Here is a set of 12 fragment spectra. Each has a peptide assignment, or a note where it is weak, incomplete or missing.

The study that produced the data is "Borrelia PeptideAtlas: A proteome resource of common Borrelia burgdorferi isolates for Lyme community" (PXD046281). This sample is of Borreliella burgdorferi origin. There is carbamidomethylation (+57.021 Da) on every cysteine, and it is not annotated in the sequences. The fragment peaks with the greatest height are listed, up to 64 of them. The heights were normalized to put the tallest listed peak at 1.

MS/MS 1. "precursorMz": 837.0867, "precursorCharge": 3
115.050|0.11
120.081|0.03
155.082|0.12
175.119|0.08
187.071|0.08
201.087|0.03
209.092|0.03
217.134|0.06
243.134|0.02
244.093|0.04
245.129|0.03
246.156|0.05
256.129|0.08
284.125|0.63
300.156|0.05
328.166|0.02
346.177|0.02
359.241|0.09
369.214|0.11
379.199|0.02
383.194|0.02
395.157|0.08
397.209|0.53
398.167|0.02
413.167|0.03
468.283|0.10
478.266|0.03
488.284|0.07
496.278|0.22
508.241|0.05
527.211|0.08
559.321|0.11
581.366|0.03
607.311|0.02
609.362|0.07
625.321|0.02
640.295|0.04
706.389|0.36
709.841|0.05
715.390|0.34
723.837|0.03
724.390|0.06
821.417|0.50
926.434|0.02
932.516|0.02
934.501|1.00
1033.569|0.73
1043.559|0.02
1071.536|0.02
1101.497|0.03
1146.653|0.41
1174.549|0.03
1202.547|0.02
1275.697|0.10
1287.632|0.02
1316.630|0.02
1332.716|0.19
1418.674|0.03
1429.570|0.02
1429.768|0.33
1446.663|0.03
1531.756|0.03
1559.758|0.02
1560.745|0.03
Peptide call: GLAEGS(ph)KRAEPGELVLDFAELAR as its M+1 isotope [98%]
Share of listed intensity explained: 80%
Measured neutral mass: 2508.238 Da (M+1 peak)
Assignments:
mz,ion
120.081,imm F
155.082,int(PG)
175.119,y1
187.071,int(EG)
201.087,int(AE)
243.134,int(EL)
246.156,y2
284.125,int(EPG)
300.156,int(GEL)
359.241,y3
397.209,int(PGEL)
413.167,int(EPGE)
488.284,y4
496.278,int(PGELV)
559.321,y5
609.362,int(PGELVL)
706.389,y6
715.390,y13++
821.417,y7
934.501,y8
1033.569,y9
1146.653,y10
1275.697,y11
1332.716,y12
1429.768,y13

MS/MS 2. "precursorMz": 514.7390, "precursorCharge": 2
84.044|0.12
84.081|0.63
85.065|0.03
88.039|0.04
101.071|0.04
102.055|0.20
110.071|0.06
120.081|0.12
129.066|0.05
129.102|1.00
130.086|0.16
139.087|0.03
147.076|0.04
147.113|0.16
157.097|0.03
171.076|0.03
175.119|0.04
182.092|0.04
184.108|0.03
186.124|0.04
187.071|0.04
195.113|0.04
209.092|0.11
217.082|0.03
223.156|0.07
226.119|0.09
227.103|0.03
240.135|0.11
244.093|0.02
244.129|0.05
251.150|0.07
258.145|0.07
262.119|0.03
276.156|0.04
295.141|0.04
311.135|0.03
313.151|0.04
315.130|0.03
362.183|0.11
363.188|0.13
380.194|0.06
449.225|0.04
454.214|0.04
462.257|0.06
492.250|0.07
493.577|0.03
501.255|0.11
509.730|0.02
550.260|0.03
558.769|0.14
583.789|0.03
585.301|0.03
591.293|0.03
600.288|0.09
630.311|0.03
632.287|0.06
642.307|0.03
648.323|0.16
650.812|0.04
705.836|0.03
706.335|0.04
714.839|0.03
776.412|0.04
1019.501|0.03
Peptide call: unassigned
Measured neutral mass: 1027.463 Da

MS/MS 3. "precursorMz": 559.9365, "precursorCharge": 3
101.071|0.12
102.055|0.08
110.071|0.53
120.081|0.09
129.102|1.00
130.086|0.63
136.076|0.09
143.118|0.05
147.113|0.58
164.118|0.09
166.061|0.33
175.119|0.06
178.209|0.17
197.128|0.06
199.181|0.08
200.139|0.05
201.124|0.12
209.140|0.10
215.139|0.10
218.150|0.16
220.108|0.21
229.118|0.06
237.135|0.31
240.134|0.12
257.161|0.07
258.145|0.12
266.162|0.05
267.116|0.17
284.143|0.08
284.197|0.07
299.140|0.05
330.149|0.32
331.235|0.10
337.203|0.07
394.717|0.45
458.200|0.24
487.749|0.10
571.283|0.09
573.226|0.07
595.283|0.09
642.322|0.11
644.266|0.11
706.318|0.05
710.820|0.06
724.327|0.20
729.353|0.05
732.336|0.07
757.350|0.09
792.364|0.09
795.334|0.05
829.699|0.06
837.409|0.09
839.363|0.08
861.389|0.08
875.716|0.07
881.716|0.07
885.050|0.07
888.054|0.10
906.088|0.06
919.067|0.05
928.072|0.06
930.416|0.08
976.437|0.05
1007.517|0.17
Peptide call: unknown
Measured neutral mass: 1676.788 Da

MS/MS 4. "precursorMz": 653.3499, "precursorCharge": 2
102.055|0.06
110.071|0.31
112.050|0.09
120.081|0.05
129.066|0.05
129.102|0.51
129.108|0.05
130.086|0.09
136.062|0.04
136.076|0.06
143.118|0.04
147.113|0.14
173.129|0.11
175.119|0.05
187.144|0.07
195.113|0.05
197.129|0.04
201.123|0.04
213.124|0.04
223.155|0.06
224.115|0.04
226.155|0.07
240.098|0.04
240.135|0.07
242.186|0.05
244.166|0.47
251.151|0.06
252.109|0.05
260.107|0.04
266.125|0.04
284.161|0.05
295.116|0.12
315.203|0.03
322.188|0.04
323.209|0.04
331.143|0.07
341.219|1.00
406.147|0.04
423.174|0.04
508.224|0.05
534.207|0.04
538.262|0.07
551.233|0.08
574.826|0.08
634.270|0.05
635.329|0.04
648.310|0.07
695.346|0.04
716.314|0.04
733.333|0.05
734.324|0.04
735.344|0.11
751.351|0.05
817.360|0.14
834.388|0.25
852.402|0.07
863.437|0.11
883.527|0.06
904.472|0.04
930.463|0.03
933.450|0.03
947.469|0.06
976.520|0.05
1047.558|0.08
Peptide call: KIVDDILS(ph)PPK as its M+1 isotope [99%]
Share of listed intensity explained: 39%
Measured neutral mass: 1304.685 Da (M+1 peak)
Assignments:
mz,ion
129.102,y1-H2O
130.086,y1-NH3
147.113,y1
226.155,y2-H2O
242.186,b2
244.166,y2
323.209,y3-H2O
341.219,y3

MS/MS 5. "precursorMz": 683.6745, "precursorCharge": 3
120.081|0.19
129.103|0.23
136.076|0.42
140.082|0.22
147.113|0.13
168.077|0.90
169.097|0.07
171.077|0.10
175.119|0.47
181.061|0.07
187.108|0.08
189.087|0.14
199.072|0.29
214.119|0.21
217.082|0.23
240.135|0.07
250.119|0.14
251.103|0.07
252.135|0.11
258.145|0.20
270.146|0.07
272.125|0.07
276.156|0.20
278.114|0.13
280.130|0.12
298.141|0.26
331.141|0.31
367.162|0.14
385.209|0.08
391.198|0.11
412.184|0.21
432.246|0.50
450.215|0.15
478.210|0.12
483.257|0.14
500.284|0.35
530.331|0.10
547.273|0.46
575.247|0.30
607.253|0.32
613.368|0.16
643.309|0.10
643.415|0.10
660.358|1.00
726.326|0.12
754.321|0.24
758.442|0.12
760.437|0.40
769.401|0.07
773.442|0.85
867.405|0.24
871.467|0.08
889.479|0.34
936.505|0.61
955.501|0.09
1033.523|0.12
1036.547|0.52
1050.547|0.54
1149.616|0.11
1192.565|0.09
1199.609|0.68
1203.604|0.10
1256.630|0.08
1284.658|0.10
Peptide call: no confident match
Measured neutral mass: 2048.002 Da

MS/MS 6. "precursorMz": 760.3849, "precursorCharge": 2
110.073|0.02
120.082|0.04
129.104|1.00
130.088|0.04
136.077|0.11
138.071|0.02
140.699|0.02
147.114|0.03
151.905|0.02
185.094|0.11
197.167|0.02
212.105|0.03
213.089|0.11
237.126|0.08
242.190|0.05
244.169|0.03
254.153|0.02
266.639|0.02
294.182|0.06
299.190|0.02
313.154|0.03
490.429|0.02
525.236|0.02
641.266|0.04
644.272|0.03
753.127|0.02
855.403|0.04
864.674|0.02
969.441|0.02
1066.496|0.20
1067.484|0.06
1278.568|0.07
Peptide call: unidentified
Measured neutral mass: 1518.755 Da

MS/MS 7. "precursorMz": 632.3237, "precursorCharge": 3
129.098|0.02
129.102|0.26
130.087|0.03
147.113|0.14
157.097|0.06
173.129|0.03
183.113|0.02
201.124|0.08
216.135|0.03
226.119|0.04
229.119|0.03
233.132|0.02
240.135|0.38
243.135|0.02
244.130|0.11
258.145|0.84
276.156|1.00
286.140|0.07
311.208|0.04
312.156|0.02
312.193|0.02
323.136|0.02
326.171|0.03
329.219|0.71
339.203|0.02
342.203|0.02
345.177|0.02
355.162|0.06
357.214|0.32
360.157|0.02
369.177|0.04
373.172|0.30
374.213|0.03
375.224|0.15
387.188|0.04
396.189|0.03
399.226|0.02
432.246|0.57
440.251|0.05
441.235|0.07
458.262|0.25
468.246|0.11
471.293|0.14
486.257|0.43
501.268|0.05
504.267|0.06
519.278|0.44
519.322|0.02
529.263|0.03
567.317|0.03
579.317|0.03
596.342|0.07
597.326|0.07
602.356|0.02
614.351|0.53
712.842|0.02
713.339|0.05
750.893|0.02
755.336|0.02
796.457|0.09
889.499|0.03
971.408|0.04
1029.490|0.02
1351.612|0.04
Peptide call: unidentified
Measured neutral mass: 1893.949 Da

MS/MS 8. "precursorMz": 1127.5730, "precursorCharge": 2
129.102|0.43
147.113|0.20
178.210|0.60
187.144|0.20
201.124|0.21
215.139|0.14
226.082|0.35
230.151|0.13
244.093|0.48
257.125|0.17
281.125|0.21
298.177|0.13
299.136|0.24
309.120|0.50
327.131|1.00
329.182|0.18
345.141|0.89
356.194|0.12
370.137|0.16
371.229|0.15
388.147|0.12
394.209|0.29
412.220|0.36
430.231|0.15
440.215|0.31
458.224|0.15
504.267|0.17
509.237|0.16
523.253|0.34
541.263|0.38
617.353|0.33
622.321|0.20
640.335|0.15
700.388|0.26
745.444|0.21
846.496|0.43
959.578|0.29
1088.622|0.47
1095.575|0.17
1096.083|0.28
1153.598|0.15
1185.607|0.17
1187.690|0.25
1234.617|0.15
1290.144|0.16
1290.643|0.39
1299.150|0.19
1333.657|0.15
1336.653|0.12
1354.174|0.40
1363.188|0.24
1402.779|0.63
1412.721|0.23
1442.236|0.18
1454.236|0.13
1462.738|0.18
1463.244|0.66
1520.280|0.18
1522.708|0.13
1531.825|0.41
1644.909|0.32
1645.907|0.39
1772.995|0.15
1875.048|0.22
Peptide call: (ac)-SNGT(ph)KLEGSAVEITKLDEIK [70%] / (ac)-S(ph)NGTKLEGSAVEITKLDEIK [30%]
These differ only in where the modification sits.
Measured neutral mass: 2253.131 Da
Assignments, taking the likeliest candidate:
mz,ion
129.102,y1-H2O
147.113,y1
226.082,b2-H2O
244.093,b2
345.141,int(EGSA)
371.229,y3-H2O
504.267,y4
617.353,y5
745.444,y6
846.496,y7
959.578,y8
1088.622,y9
1187.690,y10
1402.779,y13
1531.825,y14
1644.909,y15
1645.907,y15 isotope
1772.995,y16

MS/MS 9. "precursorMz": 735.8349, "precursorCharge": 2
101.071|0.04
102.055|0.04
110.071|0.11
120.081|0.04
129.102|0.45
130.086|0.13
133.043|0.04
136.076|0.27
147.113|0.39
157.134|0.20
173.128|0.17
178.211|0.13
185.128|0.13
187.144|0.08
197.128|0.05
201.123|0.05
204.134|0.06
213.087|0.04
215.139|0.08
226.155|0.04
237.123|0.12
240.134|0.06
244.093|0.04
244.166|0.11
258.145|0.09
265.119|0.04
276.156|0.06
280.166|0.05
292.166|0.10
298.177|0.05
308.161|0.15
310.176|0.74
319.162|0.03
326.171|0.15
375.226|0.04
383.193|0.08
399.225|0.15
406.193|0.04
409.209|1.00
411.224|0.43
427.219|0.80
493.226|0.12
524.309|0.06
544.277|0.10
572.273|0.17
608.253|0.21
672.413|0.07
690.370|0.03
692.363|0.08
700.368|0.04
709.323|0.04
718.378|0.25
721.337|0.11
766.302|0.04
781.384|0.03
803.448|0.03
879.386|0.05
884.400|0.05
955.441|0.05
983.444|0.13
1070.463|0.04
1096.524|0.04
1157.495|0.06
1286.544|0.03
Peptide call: unidentified
Measured neutral mass: 1469.655 Da

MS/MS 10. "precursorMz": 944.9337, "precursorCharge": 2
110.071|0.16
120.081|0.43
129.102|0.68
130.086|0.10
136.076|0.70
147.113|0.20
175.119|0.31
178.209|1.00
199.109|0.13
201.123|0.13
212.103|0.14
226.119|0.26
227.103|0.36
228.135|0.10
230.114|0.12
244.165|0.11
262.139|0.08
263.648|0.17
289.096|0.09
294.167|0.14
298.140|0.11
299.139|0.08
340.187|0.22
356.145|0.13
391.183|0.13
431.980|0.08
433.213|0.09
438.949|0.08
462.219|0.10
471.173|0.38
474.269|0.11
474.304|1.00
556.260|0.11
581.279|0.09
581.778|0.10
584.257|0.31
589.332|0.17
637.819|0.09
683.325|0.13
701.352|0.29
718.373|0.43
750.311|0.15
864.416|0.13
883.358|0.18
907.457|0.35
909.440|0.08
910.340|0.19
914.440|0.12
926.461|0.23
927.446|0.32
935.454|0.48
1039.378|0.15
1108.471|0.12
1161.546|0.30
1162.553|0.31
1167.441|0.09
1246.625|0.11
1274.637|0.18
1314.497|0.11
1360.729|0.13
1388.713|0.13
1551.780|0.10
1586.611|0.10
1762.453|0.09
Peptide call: no confident match
Measured neutral mass: 1887.853 Da

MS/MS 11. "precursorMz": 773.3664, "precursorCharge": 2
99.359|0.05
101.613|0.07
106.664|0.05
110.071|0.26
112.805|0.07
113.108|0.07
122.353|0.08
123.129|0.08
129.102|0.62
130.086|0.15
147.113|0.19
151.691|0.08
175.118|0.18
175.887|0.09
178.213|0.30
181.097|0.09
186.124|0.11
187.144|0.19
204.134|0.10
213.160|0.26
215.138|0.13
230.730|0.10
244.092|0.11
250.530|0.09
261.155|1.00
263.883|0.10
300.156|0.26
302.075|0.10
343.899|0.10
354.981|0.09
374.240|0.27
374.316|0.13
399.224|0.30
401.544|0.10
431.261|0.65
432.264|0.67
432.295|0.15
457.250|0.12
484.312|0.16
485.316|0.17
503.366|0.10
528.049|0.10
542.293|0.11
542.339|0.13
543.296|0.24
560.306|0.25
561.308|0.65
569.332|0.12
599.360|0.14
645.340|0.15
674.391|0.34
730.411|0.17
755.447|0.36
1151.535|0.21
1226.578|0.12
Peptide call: unknown
Measured neutral mass: 1544.718 Da

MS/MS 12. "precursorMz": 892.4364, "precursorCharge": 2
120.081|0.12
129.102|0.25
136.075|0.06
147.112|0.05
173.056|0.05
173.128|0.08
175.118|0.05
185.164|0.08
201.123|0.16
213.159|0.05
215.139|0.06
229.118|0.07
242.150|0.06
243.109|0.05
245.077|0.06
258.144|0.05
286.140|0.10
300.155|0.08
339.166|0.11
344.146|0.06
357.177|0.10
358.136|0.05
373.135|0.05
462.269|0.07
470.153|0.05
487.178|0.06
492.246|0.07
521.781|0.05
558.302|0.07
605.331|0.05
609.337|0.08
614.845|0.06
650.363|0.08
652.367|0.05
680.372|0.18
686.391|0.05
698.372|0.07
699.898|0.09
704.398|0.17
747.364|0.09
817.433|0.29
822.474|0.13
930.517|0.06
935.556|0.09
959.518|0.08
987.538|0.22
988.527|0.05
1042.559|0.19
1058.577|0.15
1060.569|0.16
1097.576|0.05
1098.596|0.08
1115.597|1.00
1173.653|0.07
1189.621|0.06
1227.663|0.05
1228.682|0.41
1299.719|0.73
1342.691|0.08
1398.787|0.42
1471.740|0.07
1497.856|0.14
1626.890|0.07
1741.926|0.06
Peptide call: (ac)-KAT(ph)M(ox)VAGGLIN(deam)PIM(ox)GR [95%]
Error: +9.7 ppm
Share of listed intensity explained: 23%
Measured neutral mass: 1782.858 Da
Assignments:
mz,ion
175.118,y1
242.150,b2
558.302,y11++
817.433,y7
930.517,y8
987.538,y9
988.527,y9 isotope
1097.576,b11-H3PO4
1115.597,y11